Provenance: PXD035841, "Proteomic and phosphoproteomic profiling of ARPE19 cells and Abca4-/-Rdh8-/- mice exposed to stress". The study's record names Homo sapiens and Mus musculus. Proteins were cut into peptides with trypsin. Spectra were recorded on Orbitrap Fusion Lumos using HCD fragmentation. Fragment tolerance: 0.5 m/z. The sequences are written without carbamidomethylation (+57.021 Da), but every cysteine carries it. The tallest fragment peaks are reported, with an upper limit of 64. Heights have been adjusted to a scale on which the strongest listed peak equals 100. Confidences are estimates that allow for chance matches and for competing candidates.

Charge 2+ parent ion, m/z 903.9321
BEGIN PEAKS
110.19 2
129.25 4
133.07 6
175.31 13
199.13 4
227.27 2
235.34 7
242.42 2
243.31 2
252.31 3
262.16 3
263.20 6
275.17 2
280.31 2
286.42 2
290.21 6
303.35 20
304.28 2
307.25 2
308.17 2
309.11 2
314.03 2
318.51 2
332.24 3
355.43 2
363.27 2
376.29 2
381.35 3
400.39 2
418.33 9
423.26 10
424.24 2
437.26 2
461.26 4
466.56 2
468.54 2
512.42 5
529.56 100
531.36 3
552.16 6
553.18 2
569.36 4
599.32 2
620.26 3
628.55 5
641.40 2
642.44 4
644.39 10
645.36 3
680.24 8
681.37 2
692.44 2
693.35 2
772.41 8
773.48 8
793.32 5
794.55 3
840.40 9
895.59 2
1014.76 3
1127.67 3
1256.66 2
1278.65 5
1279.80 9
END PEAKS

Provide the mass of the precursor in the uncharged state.
First m/z − 1.00728, then × 2: 1805.850 Da.

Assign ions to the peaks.
529.56 (y4); 303.35 (y2); 175.31 (y1); 644.39 (y5); 423.26 (b3); 680.24 (b5); 772.41 (y6); 235.34 (a2); 263.20 (b2); 552.16 (b4); 628.55 (y10++); 1278.65 (b10); 512.42 (y4-NH3); 793.32 (b6); 1127.67 (y9); 1014.76 (y8); 645.36 (y5 13C); 424.24 (b3 13C); 553.18 (b4 13C); 681.37 (b5 13C)

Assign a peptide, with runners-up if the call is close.
DFCEQLLEKDPEKR, probability 0.90

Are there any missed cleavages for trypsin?
2 left uncut: after K9 and K13.

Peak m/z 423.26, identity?
m/z 423.26 is due to b3, that is, the first 3 residues (DFC), charge 1+.

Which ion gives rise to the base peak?
The peak at m/z 529.56 is y4: the last 4 residues (PEKR), charge 1+.